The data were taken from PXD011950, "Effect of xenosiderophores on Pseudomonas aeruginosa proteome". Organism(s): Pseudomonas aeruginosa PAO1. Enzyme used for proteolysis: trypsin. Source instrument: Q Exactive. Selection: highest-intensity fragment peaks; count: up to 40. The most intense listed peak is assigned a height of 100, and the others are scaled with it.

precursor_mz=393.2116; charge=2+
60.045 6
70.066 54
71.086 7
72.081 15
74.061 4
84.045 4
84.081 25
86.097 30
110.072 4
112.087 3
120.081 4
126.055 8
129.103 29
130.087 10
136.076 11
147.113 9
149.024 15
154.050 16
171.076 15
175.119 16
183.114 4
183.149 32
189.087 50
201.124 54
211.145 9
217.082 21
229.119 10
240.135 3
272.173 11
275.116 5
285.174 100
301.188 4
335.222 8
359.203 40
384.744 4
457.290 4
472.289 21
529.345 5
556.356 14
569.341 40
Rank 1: SEPISPR (almost certain, 99%)
Modified residues: none
Matched intensity: 68%
Bond coverage: 5 of 6
Protein match: Class I SAM-dependent methyltransferase (PA1040, Q9I4T4)
Location: 2-8
Precursor neutral mass: 784.409 Da
What each peak is:
60.045 6 a1
70.066 54 imm P
71.086 7 unknown
72.081 15 unknown
74.061 4 unknown
84.045 4 imm E-18
84.081 25 unknown
86.097 30 imm L/I
110.072 4 unknown
112.087 3 imm R-17
120.081 4 unknown
126.055 8 unknown
129.103 29 unknown
130.087 10 unknown
136.076 11 unknown
147.113 9 unknown
149.024 15 unknown
154.050 16 unknown
171.076 15 unknown
175.119 16 y1
183.114 4 internal IS-18
183.149 32 internal PI-28
189.087 50 a2
201.124 54 internal IS
211.145 9 internal PI
217.082 21 b2
229.119 10 unknown
240.135 3 unknown
272.173 11 y2
275.116 5 unknown
285.174 100 y5^2
301.188 4 unknown
335.222 8 unknown
359.203 40 y3
384.744 4 unknown
457.290 4 unknown
472.289 21 y4
529.345 5 unknown
556.356 14 unknown
569.341 40 y5